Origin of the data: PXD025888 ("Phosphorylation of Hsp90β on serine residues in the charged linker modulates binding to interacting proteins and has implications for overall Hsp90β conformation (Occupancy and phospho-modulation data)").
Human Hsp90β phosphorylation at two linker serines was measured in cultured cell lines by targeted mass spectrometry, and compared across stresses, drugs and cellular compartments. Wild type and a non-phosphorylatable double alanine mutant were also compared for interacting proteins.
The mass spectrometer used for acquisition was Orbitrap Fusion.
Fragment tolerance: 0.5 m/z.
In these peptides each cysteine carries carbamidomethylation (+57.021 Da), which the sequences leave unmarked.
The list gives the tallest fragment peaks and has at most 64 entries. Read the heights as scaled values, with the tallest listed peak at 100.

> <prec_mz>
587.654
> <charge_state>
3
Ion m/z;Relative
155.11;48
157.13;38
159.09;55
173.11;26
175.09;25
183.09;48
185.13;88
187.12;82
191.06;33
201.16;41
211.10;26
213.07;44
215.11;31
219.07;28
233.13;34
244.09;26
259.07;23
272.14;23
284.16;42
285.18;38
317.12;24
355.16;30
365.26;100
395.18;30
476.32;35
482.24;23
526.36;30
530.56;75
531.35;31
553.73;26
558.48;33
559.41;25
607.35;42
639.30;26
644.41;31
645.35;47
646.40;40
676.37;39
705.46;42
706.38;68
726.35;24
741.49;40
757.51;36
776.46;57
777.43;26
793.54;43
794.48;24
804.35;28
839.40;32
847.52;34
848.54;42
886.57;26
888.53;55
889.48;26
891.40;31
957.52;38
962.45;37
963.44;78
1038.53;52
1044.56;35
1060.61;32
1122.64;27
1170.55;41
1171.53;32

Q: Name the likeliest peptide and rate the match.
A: MSGLHISGGQSVLEPIK(+8.01) - very high

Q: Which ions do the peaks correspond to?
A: y3 = 365.26, y6 = 706.38, y1 = 155.11, y7 = 793.54, y5 = 607.35, a2 = 191.06, b5 = 526.36, b2 = 219.07, b16++ = 804.35, y11 = 1122.64, b6 = 639.30, b7 = 726.35, y7 isotope = 794.48, b3-NH3 = 259.07

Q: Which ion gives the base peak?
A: Ion: y3. m/z: 365.26. Corresponds to the last 3 residues (PIK), charge 1+.

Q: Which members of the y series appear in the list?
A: y1, y3, y5, y6, y7 and y11.